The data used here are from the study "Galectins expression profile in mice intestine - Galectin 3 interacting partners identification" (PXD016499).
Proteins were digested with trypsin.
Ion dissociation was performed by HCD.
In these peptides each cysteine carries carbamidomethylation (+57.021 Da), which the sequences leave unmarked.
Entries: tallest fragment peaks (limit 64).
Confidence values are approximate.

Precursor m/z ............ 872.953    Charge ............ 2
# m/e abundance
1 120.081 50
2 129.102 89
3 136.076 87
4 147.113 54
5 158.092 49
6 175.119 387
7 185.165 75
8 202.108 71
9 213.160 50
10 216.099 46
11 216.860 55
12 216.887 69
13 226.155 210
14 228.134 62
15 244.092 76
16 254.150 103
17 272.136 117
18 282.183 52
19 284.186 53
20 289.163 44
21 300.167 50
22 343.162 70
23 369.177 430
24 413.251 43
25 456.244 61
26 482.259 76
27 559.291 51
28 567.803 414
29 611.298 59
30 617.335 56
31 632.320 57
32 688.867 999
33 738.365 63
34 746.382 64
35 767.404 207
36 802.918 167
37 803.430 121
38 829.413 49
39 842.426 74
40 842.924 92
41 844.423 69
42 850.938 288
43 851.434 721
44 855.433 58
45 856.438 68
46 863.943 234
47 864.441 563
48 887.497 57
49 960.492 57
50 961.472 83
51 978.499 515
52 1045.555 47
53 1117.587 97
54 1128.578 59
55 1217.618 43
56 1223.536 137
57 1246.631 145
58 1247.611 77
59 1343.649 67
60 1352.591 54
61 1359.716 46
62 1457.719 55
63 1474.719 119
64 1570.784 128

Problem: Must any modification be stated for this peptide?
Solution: Yes. Reportable: an acetaldehyde adduct on the N-terminus.

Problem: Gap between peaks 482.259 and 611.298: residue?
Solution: The two peaks differ by 129.039; this matches glutamate (E), residue mass 129.043.

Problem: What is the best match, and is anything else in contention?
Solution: [Delta:H(2)C(2)]-NLDIERPTYTNLNR 85% or other 15%

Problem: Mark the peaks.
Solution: 175.119 [y1]; 289.163 [y2]; 617.335 [y5]; 978.499 [y8]; 567.803 [y9^2]; 632.320 [y10^2]; 688.867 [y11^2]; 746.382 [y12^2]; 802.918 [y13^2]; 254.150 [b2]; 369.177 [b3]; 482.259 [b4]; 611.298 [b5]; 767.404 [b6]; 864.441 [b7]; 1128.578 [b9]; 1343.649 [b11]; 1570.784 [b13]; 158.092 [y1-NH3]; 272.136 [y2-NH3]; 960.492 [y8-H2O]; 961.472 [y8-NH3]; 1117.587 [y9-NH3]; 559.291 [y9-NH3^2]; 1246.631 [y10-NH3]; 1359.716 [y11-NH3]; 1474.719 [y12-NH3]; 226.155 [a2]; 863.943 [precursor-H2O^2]; 216.099 [internal-TN]; 228.134 [internal-NL]; 136.076 [immonium Y]

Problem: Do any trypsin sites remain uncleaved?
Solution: No missed cleavages.

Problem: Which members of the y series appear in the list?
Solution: y1, y2, y5, y8, y9, y10, y11, y12 and y13.

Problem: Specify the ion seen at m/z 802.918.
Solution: m/z 802.918 is y13^2: the last 13 residues (LDIERPTYTNLNR), charge 2+.

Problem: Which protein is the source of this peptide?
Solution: Tubulin alpha-1A chain (Tuba1a, P68369), residues 216 to 229; number of other genes with the same peptide: 7.